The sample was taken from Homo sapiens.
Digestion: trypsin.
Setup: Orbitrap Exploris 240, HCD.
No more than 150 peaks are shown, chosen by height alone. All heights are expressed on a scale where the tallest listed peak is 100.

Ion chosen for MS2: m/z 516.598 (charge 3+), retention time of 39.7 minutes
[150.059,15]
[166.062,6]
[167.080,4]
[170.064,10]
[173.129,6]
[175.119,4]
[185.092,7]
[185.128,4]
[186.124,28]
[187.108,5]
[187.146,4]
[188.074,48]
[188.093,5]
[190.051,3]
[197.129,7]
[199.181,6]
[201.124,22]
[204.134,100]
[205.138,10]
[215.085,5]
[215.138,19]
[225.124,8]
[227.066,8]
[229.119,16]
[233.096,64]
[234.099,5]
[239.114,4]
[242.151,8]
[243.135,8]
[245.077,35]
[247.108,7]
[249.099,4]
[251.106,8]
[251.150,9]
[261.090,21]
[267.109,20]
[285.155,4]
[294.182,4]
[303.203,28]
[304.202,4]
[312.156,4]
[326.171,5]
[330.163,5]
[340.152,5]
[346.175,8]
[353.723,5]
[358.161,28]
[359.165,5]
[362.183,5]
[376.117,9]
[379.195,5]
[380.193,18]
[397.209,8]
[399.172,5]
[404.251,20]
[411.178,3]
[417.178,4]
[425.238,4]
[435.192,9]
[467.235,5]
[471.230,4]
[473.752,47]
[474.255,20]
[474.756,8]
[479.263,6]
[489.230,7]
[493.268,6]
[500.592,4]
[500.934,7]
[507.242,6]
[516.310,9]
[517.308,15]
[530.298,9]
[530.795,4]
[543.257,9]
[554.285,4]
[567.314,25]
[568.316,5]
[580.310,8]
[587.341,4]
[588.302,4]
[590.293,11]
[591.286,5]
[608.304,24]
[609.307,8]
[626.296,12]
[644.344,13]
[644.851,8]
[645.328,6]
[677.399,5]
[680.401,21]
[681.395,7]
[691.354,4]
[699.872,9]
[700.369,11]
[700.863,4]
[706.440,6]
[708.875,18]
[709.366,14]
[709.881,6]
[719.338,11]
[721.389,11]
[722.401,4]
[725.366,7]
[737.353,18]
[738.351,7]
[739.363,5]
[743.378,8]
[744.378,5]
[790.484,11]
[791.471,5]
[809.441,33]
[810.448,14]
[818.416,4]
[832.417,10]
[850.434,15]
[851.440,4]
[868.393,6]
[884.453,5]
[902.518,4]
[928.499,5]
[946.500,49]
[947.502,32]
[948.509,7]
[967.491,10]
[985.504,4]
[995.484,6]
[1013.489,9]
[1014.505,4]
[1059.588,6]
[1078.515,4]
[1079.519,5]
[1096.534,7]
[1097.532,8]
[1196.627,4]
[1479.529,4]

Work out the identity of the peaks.
y2 = 204.134; y3 = 303.203; y4 = 404.251; y5 = 567.314; y6 = 680.401; y7 = 809.441; y8 = 946.500; y8 2+ = 473.752; y9 = 1059.588; y9 2+ = 530.298; y11 2+ = 644.344; y12 2+ = 708.875; b2 = 261.090; b3 = 376.117; b7 = 868.393; y2-H2O = 186.124; y2-NH3 = 187.108; y8-H2O = 928.499; y12-H2O 2+ = 699.872; y12-NH3 2+ = 700.369; a2 = 233.096; internal EDL-H2O = 340.152; internal EDL = 358.161; internal IHE-H2O = 362.183; internal IHE = 380.193; internal DLIH = 479.263; internal EIYT = 507.242; internal HEIY = 543.257; y2 isotope = 205.138; a2 isotope = 234.099; internal EDL isotope = 359.165; y8 2+ isotope = 474.255; y8 2+ 2nd isotope = 474.756; y9 2+ isotope = 530.795; y5 isotope = 568.316; y11 2+ isotope = 644.851; y7 isotope = 810.448; y8 isotope = 947.502; y8 2nd isotope = 948.509

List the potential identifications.
MEDLIHEIYTVGK
Conf.: confident, 99%
Other candidates: -